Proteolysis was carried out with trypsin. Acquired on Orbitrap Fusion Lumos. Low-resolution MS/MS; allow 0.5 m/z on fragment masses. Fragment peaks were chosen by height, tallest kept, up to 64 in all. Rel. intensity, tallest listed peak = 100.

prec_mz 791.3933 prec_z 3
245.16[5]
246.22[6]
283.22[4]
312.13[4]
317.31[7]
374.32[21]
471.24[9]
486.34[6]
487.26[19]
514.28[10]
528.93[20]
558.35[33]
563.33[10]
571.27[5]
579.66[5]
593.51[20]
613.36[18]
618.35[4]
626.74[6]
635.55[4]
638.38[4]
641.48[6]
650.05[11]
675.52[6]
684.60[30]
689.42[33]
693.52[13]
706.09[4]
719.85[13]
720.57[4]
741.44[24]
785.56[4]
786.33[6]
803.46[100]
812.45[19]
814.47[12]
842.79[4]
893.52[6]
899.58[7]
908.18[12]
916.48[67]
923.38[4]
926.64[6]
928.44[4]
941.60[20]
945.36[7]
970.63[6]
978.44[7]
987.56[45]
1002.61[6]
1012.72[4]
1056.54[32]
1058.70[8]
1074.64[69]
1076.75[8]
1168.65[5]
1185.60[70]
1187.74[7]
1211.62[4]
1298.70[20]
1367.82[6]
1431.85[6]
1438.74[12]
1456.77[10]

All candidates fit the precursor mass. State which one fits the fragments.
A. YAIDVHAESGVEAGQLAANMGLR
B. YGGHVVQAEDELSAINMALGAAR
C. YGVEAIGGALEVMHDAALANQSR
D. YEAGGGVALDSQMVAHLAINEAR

B fits best. Count the b and y ions that match: 4 for A, 30 for B, 5 for C and 5 for D.

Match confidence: 99%
Ion assignments:
ion	m/z
y2	246.22
y3	317.31
y4	374.32
y5	487.26
y6	558.35
y7	689.42
y8	803.46
y9	916.48
y10	987.56
y11	1074.64
y12	1187.74
y14	1431.85
y21(2+)	1076.75
b5	514.28
b6	613.36
b7	741.44
b8	812.45
b9	941.60
b9(2+)	471.24
b10	1056.54
b11	1185.60
b11(2+)	593.51
b12	1298.70
b13(2+)	693.52
b14	1456.77
b17(2+)	908.18
b13-H2O(2+)	684.60
b14-H2O	1438.74
b14-H2O(2+)	719.85
a5	486.34
b10(2+) or y11-H2O(2+)	528.93
b12(2+) or y13-H2O(2+)	650.05